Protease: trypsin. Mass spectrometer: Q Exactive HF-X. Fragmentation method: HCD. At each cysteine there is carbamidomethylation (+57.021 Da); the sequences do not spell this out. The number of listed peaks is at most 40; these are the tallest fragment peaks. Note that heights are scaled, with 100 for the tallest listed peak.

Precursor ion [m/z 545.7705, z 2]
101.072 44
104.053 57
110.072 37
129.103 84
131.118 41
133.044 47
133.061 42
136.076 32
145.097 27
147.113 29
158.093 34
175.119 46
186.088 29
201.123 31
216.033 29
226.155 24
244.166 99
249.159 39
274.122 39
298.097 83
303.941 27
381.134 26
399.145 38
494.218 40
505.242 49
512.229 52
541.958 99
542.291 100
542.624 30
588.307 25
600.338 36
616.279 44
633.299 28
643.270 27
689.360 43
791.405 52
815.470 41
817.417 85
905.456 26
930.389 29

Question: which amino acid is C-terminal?
That is arginine (R).

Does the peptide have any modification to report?
Nope.

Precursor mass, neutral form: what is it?
1089.526 Da [(m/z − 1.00728) × 2].

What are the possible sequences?
LCQTLNEGR, probability 99%

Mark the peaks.
817.417 y7
133.044 Imm-C(cam)
175.119 y1
101.072 Imm-Q
689.360 y6
274.122 b2
158.093 y1-NH3
588.307 y5